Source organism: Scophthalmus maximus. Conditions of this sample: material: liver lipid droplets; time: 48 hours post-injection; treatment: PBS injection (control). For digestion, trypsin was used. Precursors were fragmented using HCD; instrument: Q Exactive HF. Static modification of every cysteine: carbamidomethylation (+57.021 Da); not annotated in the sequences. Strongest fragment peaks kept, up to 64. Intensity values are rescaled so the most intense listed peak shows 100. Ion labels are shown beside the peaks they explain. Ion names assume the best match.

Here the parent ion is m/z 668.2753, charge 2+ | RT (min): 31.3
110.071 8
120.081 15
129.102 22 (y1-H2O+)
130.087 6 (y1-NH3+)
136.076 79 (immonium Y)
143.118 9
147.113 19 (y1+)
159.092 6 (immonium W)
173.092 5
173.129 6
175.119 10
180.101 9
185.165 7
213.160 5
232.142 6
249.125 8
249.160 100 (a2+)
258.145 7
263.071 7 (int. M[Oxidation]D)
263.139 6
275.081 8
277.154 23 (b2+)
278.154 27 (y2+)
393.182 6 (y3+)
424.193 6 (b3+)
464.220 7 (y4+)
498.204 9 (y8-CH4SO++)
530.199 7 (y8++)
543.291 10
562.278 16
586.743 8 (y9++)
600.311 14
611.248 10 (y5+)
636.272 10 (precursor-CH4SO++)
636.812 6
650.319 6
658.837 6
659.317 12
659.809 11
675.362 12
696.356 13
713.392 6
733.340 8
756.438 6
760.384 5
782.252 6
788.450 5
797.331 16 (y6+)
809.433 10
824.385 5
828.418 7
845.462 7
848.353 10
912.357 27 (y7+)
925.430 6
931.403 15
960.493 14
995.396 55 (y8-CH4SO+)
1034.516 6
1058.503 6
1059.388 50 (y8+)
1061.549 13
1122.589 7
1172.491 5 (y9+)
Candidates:
* YIM[Oxidation]DWM[Oxidation]ADMK (secure)
Chemical formula: C58H86N12O18S3 | Calculated mass: 1334.5345 Da | Backbone bonds with an ion: 9 of 9 | Measured neutral mass: 1334.536 Da